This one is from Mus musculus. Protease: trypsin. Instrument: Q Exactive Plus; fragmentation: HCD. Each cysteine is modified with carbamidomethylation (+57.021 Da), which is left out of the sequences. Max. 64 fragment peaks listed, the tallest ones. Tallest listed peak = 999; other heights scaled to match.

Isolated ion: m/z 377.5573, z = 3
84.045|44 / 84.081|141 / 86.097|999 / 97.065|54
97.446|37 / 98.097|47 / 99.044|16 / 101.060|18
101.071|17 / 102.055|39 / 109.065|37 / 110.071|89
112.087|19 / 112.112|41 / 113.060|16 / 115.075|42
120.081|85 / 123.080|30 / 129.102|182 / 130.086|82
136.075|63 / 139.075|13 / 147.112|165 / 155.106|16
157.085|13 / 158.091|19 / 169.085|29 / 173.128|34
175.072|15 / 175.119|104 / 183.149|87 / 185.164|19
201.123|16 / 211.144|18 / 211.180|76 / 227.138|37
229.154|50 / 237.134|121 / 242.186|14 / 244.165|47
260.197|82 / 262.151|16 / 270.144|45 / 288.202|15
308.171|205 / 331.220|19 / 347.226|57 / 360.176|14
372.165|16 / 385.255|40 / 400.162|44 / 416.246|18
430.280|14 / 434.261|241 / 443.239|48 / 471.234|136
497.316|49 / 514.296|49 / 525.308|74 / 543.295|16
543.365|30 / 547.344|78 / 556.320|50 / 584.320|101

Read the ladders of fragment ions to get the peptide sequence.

The precursor's neutral mass is 1129.650 Da, given m/z 377.5573 and charge 3+.

y ions: C-terminus first, starting mass water plus a proton (19.018):
y1 147.112: +128.094 = K
y2 260.197: +113.085 = L/I
y3 347.226: +87.029 = S
y4 434.261: +87.035 = S
y5 547.344: +113.083 = L/I
Intact peptide (MH+) less the final y ion: 583.31 = residues left unassigned

b fragments, read from the N-terminus, starting with one proton (1.007):
b2 237.134: +236.127 = a mass that would fit H + V
b3 308.171: +71.037 = A
b4 471.234: +163.063 = Y
b5 584.320: +113.086 = L/I

Together the steps give (236.127 Da)AYLLSSLK, with each open stretch written as its mass. L stands for leucine or isoleucine, which have the same mass.

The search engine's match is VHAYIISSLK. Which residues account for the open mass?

VH accounts for the 236.127 gap (calc. 236.127).
The peptide's calculated mass is 1129.650 Da.

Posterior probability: 99%
Assignments: y1 at 147.112 | y2 at 260.197 | y3 at 347.226 | y4 at 434.261 | y5 at 547.344 | b2 at 237.134 | b3 at 308.171 | b4 at 471.234 | b5 at 584.320 | y1-H2O at 129.102 | y1-NH3 at 130.086 | y2-H2O at 242.186 | y4-H2O at 416.246 | a4 at 443.239 | a5 at 556.320 | int. IS-CO at 173.128 | int. SS at 175.072 | int. IS at 201.123 | int. HAY at 372.165 | imm(K-NH3) at 84.081 | imm(L/I) at 86.097 | imm(H) at 110.071 | imm(Y) at 136.075